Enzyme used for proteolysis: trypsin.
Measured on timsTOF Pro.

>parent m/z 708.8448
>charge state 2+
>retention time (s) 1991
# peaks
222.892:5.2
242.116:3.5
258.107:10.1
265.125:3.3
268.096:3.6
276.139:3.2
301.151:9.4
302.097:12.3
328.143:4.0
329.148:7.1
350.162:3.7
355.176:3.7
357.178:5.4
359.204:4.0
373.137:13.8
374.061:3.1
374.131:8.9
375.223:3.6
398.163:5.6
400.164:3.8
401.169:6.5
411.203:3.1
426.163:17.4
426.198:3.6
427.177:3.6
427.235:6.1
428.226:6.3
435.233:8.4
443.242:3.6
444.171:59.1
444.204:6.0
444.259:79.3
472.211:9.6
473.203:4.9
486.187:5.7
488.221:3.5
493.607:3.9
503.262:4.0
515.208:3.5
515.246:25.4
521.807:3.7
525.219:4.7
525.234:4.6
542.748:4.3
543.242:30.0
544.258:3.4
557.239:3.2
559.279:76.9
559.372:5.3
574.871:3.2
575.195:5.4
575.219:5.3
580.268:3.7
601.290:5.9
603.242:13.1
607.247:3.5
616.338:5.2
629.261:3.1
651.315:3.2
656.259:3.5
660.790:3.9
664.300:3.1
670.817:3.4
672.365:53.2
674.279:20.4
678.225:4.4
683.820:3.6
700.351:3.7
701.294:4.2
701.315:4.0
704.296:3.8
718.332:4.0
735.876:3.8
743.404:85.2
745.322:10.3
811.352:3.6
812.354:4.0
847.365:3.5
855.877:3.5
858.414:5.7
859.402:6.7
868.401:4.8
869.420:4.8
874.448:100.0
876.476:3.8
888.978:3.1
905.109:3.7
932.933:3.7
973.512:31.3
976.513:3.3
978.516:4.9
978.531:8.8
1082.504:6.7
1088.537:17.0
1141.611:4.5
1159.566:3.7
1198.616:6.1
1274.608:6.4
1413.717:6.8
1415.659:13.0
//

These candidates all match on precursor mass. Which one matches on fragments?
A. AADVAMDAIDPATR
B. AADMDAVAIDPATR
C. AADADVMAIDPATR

AADADVMAIDPATR, candidate C. Matching b and y ions: 11 for A, 11 for B and 16 for C.

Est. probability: 0.99
Identified fragments: {"258.107": "b3", "301.151": "a4", "302.097": "internal DAD", "329.148": "b4", "373.137": "internal ADAD", "401.169": "internal DADV", "426.163": "b5-H2O", "427.235": "y4-NH3", "444.171": "b5", "444.259": "y4", "515.246": "a6", "525.234": "b6-H2O", "543.242": "b6", "559.279": "y5", "656.259": "b7-H2O", "672.365": "y6", "674.279": "b7", "743.404": "y7", "745.322": "b8", "858.414": "b9", "874.448": "y8", "973.512": "y9", "1088.537": "y10", "1159.566": "y11", "1274.608": "y12"}